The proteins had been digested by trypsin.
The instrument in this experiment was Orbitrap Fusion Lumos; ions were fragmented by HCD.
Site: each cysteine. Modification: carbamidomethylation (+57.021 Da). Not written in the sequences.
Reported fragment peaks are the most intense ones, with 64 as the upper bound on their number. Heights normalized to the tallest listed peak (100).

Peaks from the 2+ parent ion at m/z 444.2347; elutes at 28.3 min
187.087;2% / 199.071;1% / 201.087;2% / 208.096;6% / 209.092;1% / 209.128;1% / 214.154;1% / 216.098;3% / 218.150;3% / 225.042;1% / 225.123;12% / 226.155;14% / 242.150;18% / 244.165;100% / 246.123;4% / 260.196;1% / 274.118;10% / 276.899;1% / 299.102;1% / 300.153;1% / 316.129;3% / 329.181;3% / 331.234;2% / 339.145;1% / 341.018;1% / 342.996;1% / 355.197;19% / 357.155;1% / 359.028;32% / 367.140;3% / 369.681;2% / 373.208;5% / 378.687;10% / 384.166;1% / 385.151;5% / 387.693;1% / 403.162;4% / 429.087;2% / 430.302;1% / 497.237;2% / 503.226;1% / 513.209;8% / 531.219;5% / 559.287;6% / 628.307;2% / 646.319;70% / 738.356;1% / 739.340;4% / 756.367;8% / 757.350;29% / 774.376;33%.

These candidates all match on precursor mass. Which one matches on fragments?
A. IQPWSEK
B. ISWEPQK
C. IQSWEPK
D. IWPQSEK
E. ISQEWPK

Option C. Ion matches (b and y): 4 for A, 2 for B, 8 for C, 3 for D and 5 for E.

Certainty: 99%
Fragment annotation: y2 at 244.165, y5 at 646.319, y6 at 774.376, y6-NH3 at 757.350, y3-H2O at 355.197, b2 at 242.150, y2-H2O at 226.155, b2-NH3 at 225.123, y6-H2O^2+ at 378.687, int. SW at 274.118, y6-H2O at 756.367, y4 at 559.287, y3 at 373.208, int. SWE-H2O at 385.151, int. QSWE at 531.219, int. SWE at 403.162, int. SW-CO at 246.123, int. WE at 316.129, b3 at 329.181, int. QS at 216.098, y5-H2O at 628.307, a2 at 214.154, y6^2+ at 387.693